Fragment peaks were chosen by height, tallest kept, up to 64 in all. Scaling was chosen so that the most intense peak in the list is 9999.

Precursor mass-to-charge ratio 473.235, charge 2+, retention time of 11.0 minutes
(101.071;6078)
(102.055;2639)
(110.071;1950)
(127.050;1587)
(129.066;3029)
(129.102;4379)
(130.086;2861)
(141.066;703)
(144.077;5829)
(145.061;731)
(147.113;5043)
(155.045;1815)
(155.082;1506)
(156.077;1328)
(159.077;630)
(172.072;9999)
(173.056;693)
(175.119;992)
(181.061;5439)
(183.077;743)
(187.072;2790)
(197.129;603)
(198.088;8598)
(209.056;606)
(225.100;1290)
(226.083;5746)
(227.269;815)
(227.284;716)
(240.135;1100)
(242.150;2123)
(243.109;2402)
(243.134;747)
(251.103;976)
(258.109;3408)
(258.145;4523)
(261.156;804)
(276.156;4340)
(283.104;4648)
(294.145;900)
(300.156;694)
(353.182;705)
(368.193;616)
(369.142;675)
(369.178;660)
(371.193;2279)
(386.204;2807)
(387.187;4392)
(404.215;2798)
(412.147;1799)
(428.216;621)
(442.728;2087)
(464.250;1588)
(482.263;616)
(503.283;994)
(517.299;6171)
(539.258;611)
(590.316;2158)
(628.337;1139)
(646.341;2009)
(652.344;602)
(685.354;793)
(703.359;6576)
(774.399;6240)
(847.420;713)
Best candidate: (+43.01)-QAGELQEK
Confidence: 55%
Explained peaks: {"101.071": "imm. Q", "102.055": "imm. E", "129.066": "int. AG", "129.102": "y1-H2O", "130.086": "y1-NH3", "144.077": "a1", "147.113": "y1", "159.077": "int. GE-CO", "172.072": "b1", "187.072": "int. GE", "225.100": "b2-H2O", "226.083": "b2-NH3", "242.150": "int. LQ", "243.109": "b2", "243.134": "int. EL", "258.109": "int. QE", "258.145": "y2-H2O", "276.156": "y2", "283.104": "b3-NH3", "300.156": "int. GEL", "353.182": "int. ELQ-H2O", "371.193": "int. ELQ", "386.204": "y3-H2O", "387.187": "y3-NH3", "404.215": "y3", "412.147": "b4-NH3", "428.216": "int. GELQ", "517.299": "y4", "646.341": "y5", "685.354": "y6-H2O", "703.359": "y6", "774.399": "y7"}

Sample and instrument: The sample was digested using trypsin. The method of fragmentation was HCD.